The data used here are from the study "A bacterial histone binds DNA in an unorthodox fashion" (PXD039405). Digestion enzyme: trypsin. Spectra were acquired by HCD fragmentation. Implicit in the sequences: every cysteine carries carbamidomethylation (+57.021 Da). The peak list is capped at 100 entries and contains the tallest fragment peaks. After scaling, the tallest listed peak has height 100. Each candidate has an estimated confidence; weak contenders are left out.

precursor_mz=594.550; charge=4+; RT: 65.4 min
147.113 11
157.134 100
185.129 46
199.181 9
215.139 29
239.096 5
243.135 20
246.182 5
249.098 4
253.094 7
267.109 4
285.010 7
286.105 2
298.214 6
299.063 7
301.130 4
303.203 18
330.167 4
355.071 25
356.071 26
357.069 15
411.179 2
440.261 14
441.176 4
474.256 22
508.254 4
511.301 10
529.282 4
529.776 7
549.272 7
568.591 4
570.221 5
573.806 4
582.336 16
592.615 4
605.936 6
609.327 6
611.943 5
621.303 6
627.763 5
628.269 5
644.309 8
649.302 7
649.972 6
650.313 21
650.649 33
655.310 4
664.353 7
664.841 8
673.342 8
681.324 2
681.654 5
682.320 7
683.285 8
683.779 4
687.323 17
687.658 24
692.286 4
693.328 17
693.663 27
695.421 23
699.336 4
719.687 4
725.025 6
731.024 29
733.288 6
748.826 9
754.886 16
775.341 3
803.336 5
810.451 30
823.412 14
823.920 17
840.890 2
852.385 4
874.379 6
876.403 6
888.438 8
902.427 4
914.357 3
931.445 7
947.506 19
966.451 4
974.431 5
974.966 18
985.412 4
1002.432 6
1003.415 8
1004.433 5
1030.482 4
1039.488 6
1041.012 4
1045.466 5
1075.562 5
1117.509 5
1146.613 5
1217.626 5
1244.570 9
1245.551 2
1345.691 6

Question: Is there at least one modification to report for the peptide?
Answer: No, none to report.

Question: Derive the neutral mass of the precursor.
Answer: The expression (m/z − 1.00728) × 4 evaluates to 2374.171 Da.

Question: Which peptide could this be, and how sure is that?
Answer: ALLESSEHYQAAQHDLAAHGVK
Certainty: very high

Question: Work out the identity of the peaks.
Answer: [(147.113, "y1"), (157.134, "a2"), (185.129, "b2"), (215.139, "int(LE-CO)"), (243.135, "int(LE)"), (246.182, "y2"), (249.098, "int(EH-H2O)"), (253.094, "int(HD)"), (267.109, "int(EH)"), (298.214, "b3"), (301.130, "int(HY)"), (303.203, "y3"), (330.167, "int(LES)"), (440.261, "y4"), (441.176, "int(SSEH)"), (474.256, "y9²⁺"), (511.301, "y5"), (529.282, "y10-H2O²⁺"), (529.776, "y10-NH3²⁺"), (549.272, "y15³⁺"), (573.806, "y11²⁺"), (582.336, "y6"), (609.327, "y12²⁺"), (621.303, "y17³⁺"), (650.313, "y18³⁺"), (650.649, "y18³⁺+i"), (664.353, "y13-H2O²⁺"), (664.841, "y13-NH3²⁺"), (673.342, "y13²⁺"), (693.328, "y19³⁺"), (693.663, "y19³⁺+i"), (695.421, "y7"), (731.024, "y20³⁺"), (754.886, "y14²⁺"), (810.451, "y8"), (823.412, "y15²⁺"), (823.920, "y15²⁺+i"), (840.890, "b15²⁺"), (931.445, "y17²⁺"), (947.506, "y9"), (966.451, "y18-NH3²⁺"), (974.966, "y18²⁺"), (1030.482, "b9"), (1039.488, "y19²⁺"), (1075.562, "y10"), (1146.613, "y11"), (1217.626, "y12"), (1345.691, "y13")]

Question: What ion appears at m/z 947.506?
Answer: You are looking at y9 at m/z 947.506, which corresponds to the last 9 residues (HDLAAHGVK), charge 1+.